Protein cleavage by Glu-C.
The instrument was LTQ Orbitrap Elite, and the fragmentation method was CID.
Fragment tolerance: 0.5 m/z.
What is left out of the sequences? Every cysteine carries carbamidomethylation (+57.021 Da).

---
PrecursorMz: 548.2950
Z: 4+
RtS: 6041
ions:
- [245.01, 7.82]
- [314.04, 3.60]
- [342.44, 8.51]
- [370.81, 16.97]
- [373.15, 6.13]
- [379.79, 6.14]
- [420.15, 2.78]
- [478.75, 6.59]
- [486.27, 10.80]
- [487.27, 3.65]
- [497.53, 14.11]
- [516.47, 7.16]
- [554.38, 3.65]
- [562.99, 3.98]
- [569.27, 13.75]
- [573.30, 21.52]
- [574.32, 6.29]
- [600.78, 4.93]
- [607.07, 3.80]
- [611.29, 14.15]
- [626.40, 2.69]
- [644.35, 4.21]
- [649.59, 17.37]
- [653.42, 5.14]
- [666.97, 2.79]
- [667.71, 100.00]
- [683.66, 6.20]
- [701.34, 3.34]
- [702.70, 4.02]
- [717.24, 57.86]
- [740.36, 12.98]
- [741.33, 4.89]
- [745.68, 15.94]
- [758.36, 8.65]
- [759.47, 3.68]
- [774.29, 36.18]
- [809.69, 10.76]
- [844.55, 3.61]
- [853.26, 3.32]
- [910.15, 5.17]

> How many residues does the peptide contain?
Number of residues: 20.

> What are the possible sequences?
FLKFHDIDGFLVGGASLKPE - high, 99%

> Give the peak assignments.
* 245.01 = y2
* 373.15 = y3
* 379.79 = y8++
* 486.27 = y4
* 487.27 = y4 13C
* 497.53 = b13+++
* 569.27 = b16+++
* 573.30 = y5
* 574.32 = y5 13C
* 611.29 = b10++
* 626.40 = y6-H2O
* 644.35 = y6
* 649.59 = b18+++
* 667.71 = b11++
* 701.34 = y7
* 717.24 = b12++
* 740.36 = y8-H2O
* 745.68 = b13++
* 758.36 = y8
* 774.29 = b14++
* 809.69 = b15++

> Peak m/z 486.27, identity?
Peak at m/z 486.27, assigned y4: the last 4 residues (LKPE), charge 1+.

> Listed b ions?
b10, b11, b12, b13, b14, b15, b16 and b18.

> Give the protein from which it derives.
Triosephosphate isomerase (tpi1, P07669), residues 220 to 239.